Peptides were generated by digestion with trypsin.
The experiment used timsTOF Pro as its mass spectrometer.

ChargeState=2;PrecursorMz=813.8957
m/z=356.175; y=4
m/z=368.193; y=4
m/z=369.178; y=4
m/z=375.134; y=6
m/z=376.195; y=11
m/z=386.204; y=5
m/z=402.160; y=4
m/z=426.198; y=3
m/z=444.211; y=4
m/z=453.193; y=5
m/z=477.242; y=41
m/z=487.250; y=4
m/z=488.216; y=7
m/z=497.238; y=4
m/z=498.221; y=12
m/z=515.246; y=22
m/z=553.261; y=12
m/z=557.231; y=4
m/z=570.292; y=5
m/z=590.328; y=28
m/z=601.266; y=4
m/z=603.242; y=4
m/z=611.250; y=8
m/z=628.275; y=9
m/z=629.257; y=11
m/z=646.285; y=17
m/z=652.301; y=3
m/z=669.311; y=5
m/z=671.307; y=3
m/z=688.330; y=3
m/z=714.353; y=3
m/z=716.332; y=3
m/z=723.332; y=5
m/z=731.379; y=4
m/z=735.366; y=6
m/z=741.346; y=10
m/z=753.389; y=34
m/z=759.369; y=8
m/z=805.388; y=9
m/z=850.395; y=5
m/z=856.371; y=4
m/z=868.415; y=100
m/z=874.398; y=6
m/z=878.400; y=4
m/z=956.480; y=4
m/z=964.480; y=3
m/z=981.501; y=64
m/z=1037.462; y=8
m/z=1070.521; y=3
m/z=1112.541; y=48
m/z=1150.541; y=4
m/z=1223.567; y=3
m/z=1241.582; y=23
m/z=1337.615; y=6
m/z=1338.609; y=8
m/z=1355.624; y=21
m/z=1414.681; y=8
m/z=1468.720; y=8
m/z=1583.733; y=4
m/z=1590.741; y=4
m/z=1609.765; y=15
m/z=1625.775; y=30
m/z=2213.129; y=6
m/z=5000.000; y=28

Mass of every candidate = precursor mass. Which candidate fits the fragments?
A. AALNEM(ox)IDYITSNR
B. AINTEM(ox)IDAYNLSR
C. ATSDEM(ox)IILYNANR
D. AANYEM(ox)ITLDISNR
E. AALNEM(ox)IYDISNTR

Answer: A (AALNEM(ox)IDYITSNR). Per candidate, the matched b and y ions number 11 for A, 0 for B, 1 for C, 2 for D and 8 for E.

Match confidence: 0.99
Marked peaks:
- 376.195: y3
- 477.242: y4
- 590.328: y5
- 753.389: y6
- 868.415: y7
- 981.501: y8
- 646.285: b6
- 759.369: b7
- 874.398: b8
- 1037.462: b9
- 1150.541: b10
- 426.198: y7-NH3²⁺
- 964.480: y8-NH3
- 628.275: b6-H2O
- 629.257: b6-NH3
- 731.379: a7
- 805.388: precursor-NH3²⁺